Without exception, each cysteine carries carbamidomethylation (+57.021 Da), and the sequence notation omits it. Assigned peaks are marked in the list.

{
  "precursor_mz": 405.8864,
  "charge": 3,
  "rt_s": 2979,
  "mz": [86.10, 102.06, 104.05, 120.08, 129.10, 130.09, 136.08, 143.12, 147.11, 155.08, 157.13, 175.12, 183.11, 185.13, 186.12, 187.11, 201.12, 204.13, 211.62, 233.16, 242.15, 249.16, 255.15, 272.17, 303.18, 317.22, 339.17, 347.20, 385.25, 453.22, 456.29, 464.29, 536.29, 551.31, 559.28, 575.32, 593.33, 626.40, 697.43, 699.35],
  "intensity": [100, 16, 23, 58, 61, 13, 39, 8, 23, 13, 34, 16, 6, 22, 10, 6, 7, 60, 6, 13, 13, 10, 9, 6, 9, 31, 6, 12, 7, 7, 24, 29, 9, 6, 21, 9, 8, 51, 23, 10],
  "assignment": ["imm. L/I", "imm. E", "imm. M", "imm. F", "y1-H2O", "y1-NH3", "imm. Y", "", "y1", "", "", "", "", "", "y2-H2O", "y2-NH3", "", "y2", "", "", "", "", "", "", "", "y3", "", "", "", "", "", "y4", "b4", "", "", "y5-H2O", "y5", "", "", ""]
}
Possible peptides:
  MKLYSEFLGK, 99%
Monoisotopic mass: 1214.6369 Da; Precursor error: +0.4 ppm; Matched intensity: 59%; Cleavages seen: 6 of 9; Observed mass: 1214.637 Da

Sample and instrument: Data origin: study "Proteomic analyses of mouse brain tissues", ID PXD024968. The sample was prepared from Mus musculus. The proteins were cleaved with trypsin. How were the spectra acquired? On Q Exactive HF, using HCD.